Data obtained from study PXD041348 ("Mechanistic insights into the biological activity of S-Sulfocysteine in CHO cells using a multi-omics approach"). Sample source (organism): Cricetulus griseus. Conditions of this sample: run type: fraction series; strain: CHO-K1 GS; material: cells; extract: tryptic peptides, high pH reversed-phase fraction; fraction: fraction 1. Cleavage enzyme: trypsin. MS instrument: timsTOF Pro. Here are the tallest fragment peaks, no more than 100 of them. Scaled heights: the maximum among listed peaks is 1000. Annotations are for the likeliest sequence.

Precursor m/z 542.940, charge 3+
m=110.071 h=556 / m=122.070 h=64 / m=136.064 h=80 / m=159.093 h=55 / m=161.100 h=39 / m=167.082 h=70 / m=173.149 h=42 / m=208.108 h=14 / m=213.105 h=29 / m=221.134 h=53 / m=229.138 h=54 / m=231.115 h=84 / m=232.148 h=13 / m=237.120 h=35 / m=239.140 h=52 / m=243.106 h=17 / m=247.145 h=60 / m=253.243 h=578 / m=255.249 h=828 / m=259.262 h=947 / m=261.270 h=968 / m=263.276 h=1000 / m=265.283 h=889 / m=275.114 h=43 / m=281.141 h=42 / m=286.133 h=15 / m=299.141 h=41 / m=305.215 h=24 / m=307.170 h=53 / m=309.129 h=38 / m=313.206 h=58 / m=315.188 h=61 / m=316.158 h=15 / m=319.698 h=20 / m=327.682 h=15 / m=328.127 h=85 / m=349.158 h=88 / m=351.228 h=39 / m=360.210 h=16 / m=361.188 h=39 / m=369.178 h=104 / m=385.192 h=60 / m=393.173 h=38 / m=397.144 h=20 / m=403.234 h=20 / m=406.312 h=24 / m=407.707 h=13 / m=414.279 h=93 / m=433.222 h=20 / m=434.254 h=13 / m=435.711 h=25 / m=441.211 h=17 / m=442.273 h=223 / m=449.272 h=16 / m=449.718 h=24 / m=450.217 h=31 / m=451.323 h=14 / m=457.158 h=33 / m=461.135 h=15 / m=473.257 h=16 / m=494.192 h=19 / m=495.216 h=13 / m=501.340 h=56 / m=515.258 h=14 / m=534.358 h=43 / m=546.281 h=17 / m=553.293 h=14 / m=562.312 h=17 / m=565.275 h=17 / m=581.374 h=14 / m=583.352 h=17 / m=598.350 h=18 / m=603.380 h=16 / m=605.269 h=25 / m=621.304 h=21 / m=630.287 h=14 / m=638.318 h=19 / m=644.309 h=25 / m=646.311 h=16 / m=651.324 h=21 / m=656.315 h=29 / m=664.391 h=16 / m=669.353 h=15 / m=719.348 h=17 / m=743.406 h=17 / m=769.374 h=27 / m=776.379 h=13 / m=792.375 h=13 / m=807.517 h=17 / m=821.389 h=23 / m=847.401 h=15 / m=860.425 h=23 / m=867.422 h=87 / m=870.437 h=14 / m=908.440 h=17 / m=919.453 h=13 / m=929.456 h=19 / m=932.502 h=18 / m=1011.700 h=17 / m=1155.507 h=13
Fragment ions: 110.071 imm. H; 305.215 whole tag; 327.682 b_3++; 385.192 b_4++; 414.279 a_1+; 442.273 b_1+; 449.718 b_5++; 451.323 y_1+; 534.358 y_2-CH4SO+; 598.350 y_2+; 769.374 b_4+
Match: (tmtpro)-HPDDEMM(ox)K(tmtpro) (moderate, 75%); (tmtpro)-HPDDEM(ox)MK(tmtpro) (very low, 15%)
The doubt is over which residue is modified.